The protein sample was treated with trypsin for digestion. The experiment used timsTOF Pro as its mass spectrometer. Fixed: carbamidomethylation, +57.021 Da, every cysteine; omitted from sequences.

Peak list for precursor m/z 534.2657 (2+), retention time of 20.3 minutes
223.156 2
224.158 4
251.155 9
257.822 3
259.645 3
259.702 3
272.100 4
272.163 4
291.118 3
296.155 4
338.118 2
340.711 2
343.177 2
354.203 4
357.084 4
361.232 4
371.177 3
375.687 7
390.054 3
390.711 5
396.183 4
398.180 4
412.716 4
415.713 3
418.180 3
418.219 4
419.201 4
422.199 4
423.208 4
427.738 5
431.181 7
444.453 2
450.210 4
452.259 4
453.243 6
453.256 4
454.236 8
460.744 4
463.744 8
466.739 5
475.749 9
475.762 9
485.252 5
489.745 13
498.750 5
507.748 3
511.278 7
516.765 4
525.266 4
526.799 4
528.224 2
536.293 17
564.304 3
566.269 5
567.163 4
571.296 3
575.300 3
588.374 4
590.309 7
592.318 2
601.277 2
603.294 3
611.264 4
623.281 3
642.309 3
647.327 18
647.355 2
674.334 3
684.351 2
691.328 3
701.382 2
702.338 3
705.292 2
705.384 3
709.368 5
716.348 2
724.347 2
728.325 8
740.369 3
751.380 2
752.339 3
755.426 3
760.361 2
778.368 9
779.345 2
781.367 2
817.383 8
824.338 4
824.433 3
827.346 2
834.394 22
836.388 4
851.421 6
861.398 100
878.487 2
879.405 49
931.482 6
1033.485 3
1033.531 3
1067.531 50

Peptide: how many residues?
Length: 10 residues.

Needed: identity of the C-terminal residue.
Alanine, written A.

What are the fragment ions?
716.348 (y7), 817.383 (y8), 251.155 (b2), 453.243 (b4), 590.309 (b5), 647.327 (b6), 778.368 (b7), 879.405 (b8), 489.745 (b9++), 272.163 (y3-H2O), 760.361 (b7-H2O), 861.398 (b8-H2O), 223.156 (a2), 851.421 (a8), 525.266 (prec-H2O++), 1067.531 (prec)

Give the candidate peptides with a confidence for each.
HLTTHGMTVA
Posterior probability: 99%

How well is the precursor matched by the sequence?
The mass error is -5.7 ppm, as the calculated m/z is 534.2688.